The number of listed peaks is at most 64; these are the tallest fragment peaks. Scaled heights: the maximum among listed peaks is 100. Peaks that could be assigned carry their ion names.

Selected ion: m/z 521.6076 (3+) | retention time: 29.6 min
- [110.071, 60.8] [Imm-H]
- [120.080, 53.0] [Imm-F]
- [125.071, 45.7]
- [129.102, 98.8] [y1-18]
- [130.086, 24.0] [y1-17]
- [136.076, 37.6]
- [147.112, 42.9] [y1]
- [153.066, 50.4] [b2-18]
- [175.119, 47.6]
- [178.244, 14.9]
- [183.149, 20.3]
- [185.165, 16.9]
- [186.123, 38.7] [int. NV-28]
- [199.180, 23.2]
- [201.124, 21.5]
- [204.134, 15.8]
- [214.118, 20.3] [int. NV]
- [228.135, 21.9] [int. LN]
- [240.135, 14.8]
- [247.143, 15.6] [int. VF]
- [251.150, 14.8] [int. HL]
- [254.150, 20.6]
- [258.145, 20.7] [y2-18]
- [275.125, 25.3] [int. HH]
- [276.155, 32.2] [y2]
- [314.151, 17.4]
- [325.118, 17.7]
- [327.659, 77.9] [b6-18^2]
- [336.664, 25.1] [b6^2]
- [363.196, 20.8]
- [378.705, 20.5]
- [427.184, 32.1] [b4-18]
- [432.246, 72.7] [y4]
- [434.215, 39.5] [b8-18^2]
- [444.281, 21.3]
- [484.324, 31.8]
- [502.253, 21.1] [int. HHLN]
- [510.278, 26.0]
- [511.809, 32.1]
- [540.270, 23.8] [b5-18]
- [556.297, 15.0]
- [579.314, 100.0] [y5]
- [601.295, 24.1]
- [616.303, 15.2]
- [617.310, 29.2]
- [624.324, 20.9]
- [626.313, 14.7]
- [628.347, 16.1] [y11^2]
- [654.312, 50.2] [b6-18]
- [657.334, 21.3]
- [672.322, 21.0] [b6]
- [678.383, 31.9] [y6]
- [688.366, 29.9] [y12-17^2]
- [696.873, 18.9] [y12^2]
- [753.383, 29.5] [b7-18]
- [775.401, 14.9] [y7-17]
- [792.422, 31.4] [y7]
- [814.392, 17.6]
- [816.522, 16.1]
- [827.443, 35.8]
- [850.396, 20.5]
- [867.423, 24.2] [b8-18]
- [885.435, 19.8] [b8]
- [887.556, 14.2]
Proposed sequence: (ac)-GAHHLNVNVFGVEK
Match confidence: low, 60%
Measured neutral mass: 1561.801 Da

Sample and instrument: Sample origin: Prevotella intermedia ATCC 25611 = DSM 20706. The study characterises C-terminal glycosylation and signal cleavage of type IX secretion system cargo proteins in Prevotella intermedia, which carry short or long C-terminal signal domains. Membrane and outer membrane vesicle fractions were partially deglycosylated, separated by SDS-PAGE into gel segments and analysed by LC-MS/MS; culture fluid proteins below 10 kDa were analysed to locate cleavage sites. Sample conditions: strain: ATCC 25611; medium: brain-heart infusion and tryptic soy broth with hemin, vitamin K and cysteine; time: 24 h growth. Proteins were proteolysed with trypsin. The experiment used Orbitrap Fusion Lumos as its mass spectrometer.